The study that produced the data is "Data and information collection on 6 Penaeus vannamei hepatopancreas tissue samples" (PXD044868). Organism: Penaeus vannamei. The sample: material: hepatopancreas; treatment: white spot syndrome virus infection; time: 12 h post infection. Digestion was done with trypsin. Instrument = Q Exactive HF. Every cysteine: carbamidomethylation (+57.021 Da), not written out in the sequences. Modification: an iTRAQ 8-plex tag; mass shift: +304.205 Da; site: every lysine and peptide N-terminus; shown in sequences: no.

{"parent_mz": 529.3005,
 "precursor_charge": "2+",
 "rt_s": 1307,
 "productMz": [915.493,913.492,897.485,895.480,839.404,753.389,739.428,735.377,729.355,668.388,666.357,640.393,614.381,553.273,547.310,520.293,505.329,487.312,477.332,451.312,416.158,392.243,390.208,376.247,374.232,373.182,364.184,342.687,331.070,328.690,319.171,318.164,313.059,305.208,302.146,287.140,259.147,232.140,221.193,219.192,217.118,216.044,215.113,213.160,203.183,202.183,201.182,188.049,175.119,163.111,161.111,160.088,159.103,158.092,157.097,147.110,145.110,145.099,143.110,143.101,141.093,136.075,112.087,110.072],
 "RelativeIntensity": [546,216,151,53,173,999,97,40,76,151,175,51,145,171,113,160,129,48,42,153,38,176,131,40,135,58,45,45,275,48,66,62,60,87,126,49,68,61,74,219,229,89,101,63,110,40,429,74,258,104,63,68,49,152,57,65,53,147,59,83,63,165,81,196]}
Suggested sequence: SLYASGR
Confidence in the match: 99%
Precursor error: -0.6 ppm; Matched intensity: 29%; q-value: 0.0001; Peptide ends: one end was not made by the enzyme; Stretches of unproven order: none
Marked peaks: immonium R-NH3 (112.09), immonium Y (136.08), y1-NH3 (158.09), y1 (175.12), y2-NH3 (215.11), y2 (232.14), y3-NH3 (302.15), y3 (319.17), y4-NH3 (373.18), y4 (390.21), b1 (392.24), a2 (477.33), b2-H2O (487.31), b2 (505.33), p-H2O(2+) (520.29), y5 (553.27), a3 (640.39), y6 (666.36), b3 (668.39), b4 (739.43)